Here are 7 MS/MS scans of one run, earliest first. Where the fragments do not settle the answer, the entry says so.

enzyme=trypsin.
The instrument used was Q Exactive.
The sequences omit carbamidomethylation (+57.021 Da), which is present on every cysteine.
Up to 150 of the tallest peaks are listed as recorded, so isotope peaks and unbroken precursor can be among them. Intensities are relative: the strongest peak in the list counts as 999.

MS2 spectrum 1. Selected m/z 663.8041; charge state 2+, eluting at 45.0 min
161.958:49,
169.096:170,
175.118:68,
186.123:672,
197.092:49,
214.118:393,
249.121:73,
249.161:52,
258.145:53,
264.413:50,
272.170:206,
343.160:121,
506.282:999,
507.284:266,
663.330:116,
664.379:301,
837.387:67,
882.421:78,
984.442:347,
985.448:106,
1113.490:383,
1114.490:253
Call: NVEFTDDPHPR
Conf.: confident, 99%
Runners-up: none close
Formula: C57H83N17O20
Termini: one end was not made by the enzyme
Ion assignments: y1+ 175.12 | a2+ 186.12 | b2-NH3+ 197.09 | b2+ 214.12 | FT internal 249.12 | y2+ 272.17 | b3+ 343.16 | y4+ 506.28 | y4+ M+1 507.28 | y7+ 837.39 | y8+ 984.44 | y8+ M+1 985.45 | y9+ 1113.49 | y9+ M+1 1114.49

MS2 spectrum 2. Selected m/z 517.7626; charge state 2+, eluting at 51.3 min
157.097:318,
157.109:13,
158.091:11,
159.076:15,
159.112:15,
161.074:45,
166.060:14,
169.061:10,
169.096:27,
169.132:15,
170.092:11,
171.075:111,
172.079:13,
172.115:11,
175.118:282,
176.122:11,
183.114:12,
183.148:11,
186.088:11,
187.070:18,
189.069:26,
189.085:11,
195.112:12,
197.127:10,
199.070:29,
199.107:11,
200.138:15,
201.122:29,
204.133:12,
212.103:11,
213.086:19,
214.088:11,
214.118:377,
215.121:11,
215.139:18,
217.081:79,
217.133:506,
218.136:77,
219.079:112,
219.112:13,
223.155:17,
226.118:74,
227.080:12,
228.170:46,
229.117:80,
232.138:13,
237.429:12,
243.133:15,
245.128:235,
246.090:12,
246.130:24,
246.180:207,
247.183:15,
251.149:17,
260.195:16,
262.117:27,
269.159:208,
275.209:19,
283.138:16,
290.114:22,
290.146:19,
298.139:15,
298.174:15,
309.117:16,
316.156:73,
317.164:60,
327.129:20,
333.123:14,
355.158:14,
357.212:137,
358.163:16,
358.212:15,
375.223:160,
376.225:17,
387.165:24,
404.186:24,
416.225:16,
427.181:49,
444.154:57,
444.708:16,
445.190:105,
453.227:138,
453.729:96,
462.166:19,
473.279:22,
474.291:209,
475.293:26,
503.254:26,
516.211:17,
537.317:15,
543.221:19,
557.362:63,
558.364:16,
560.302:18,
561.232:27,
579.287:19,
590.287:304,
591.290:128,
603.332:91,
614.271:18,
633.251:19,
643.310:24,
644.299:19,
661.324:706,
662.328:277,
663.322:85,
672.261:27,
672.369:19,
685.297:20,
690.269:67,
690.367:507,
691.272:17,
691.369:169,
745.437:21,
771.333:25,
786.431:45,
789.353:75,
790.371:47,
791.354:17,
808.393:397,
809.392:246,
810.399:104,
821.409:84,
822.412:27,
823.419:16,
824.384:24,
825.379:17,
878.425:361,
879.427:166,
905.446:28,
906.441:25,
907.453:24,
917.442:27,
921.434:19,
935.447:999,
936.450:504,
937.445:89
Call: GAPFASVNDR at M+1
Conf.: probable, 90%
Runners-up: none close
Formula: C44H68N14O15
Ion assignments: y1-H2O+ 157.11 | y1-NH3+ 158.09 | y1+ 175.12 | y1+ M+1 176.12 | b3+ 226.12 | y2+ 290.15 | y3-NH3+ 387.17 | y3+ 404.19 | y8-NH3++ 444.71 | y8++ 453.23 | y8++ M+1 453.73 | y4+ 503.25 | y5+ 590.29 | y5+ M+1 591.29 | y6-H2O+ 643.31 | y6-NH3+ 644.30 | y6+ 661.32 | y6+ M+1 662.33 | y7+ 808.39 | y7+ M+1 809.39 | y7+ M+2 810.40 | y8+ 905.45 | y8+ M+1 906.44

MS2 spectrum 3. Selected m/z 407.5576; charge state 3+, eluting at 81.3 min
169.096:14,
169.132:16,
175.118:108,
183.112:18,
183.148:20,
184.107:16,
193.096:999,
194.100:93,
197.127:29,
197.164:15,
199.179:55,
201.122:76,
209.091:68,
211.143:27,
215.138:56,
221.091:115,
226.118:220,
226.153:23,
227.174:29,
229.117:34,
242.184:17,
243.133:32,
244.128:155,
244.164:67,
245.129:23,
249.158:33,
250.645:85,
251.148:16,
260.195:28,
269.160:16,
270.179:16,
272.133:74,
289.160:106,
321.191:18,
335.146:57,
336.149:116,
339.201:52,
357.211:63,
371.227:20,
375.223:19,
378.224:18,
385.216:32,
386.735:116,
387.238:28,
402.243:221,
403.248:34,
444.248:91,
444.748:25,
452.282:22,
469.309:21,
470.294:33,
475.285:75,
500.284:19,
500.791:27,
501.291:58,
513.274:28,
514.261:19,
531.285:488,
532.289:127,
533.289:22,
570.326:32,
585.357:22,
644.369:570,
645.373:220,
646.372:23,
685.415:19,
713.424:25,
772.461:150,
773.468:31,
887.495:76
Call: no reliable match

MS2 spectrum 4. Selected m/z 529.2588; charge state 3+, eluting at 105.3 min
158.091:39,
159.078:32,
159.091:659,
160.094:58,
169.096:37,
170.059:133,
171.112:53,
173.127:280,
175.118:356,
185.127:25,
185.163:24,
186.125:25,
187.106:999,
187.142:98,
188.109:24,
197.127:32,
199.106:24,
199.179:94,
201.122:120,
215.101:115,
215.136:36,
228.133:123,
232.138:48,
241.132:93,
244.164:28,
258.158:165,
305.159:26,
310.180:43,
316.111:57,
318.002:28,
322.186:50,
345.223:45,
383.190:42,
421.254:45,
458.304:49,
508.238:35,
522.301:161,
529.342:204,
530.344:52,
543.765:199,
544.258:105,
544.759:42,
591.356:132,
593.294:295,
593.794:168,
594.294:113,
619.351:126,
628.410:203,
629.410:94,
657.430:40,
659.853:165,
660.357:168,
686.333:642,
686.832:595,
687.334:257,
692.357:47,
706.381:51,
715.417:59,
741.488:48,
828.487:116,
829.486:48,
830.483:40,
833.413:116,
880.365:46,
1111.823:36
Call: DVWVATGESPTVFR plus a sodium ion in place of a proton (+21.982 Da), site not determined
Conf.: probable, 90%
Runners-up: none close
Ion assignments: y1-NH3+ 158.09 | imm(W) 159.09 | imm(W) M+1 160.09 | VA internal 171.11 | TV-CO internal 173.13 | y1+ 175.12 | a2+ 187.11 | a2+ M+1 188.11 | PT internal 199.11 | TV internal 201.12 | b2+ 215.10 | y2-NH3+ 305.16 | y5++ 310.18 | y2+ 322.19 | y3+ 421.25 | y9++ 508.24 | y4+ 522.30 | y10++ 543.77 | y11++ 593.29 | y11++ M+1 593.79 | y11++ M+2 594.29 | y5+ 619.35 | y12++ 686.33 | y12++ M+1 686.83 | y12++ M+2 687.33 | y6+ 706.38

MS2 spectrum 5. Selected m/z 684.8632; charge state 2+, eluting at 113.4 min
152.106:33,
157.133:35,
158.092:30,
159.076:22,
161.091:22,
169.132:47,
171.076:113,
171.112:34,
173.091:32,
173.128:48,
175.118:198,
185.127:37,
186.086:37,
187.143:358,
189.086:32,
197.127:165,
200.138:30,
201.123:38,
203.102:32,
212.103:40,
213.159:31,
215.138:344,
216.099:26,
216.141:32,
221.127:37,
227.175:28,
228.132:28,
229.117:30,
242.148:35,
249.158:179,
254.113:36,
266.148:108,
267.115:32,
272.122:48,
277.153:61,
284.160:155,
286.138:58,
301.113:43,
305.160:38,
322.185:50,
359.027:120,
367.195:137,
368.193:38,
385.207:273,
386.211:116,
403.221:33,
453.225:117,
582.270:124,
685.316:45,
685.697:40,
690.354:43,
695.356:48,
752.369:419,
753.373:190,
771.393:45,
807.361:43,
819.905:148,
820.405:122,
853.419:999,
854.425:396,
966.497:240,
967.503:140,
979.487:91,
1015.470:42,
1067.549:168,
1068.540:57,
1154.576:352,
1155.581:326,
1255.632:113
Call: LTSTITGVE(me)MFR
Conf.: possible, 40%
Runners-up: none close
Ion assignments: y1-NH3+ 158.09 | TG internal 159.08 | TS-CO internal 161.09 | TS-H2O internal 171.08 | y1+ 175.12 | a2+ 187.14 | TS internal 189.09 | b2-H2O+ 197.13 | b2+ 215.14 | b2+ M+1 216.14 | b3-H2O+ 284.16 | y2-NH3+ 305.16 | y2+ 322.19 | b4-H2O+ 385.21 | b4-H2O+ M+1 386.21 | b4+ 403.22 | y3+ 453.23 | y5+ 695.36 | y6+ 752.37 | y6+ M+1 753.37 | y7+ 853.42 | y7+ M+1 854.43 | y8+ 966.50 | y8+ M+1 967.50 | y9+ 1067.55 | y10+ 1154.58 | y10+ M+1 1155.58 | y11+ 1255.63

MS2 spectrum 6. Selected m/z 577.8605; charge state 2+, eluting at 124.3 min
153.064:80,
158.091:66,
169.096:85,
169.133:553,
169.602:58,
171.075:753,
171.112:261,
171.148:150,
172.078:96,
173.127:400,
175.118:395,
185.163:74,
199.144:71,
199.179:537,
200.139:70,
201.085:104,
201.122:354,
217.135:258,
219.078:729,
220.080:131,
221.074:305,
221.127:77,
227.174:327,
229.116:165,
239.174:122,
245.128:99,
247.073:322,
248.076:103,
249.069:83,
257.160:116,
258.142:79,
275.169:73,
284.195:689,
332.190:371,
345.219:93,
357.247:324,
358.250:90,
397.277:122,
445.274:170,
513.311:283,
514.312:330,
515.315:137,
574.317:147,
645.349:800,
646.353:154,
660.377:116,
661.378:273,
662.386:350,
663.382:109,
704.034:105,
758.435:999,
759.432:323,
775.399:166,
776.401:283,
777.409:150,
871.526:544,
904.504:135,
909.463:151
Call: unknown

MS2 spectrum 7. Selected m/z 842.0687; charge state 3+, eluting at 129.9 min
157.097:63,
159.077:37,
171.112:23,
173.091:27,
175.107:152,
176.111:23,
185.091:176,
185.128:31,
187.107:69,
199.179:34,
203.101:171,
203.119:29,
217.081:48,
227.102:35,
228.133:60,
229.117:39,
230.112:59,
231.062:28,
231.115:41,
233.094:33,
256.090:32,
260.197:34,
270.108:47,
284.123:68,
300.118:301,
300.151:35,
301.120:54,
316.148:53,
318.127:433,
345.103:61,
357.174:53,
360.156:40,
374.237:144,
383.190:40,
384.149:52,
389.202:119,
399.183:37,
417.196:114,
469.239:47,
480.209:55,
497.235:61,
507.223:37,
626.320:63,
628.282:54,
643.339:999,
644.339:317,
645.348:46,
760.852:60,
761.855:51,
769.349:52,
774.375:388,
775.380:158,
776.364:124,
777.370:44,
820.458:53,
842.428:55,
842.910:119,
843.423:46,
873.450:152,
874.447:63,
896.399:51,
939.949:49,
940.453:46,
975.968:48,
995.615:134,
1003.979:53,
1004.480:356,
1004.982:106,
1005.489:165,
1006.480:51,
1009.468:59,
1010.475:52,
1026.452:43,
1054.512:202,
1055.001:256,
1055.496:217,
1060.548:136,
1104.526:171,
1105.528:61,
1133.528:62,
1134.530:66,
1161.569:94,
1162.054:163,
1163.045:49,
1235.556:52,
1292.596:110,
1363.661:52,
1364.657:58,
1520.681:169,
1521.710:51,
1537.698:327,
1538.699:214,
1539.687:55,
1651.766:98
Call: TTDVTGAVELPEGVEMVMPGDNLK and a sodium ion in place of a proton (+21.982 Da), position not fixed by the fragments
Conf.: probable, 90%
Runners-up: none close
Ion assignments: GV internal 157.10 | TG internal 159.08 | AV internal 171.11 | a2+ 175.11 | a2+ M+1 176.11 | b2-H2O+ 185.09 | b2+ 203.10 | MV-CO internal 203.12 | TD internal 217.08 | NL internal 228.13 | VE internal 229.12 | TGA internal 230.11 | MV internal 231.12 | y2+ 260.20 | PGD internal 270.11 | b3-H2O+ 300.12 | b3-H2O+ M+1 301.12 | TDV internal 316.15 | b3+ 318.13 | GAVE internal 357.17 | VEM internal 360.16 | y3+ 374.24 | PGDN internal 384.15 | a4+ 389.20 | b4-H2O+ 399.18 | b4+ 417.20 | PGDNL internal 497.24 | y6-NH3+ 626.32 | b7-H2O+ 628.28 | y6+ 643.34 | y6+ M+1 644.34 | y6+ M+2 645.35 | y14-NH3++ 760.85 | y14++ 769.35 | y7+ 774.38 | y7+ M+1 775.38 | y8+ 873.45 | y8+ M+1 874.45 | y17++ 939.95 | y17++ M+1 940.45 | y19++ 1003.98 | y9+ 1004.48 | y9+ M+1 1005.49 | y20++ 1054.51 | y10+ 1133.53 | y10+ M+1 1134.53 | b12+ 1235.56 | b13+ 1292.60 | b15+ 1520.68 | y14+ 1537.70 | y14+ M+1 1538.70 | b16+ 1651.77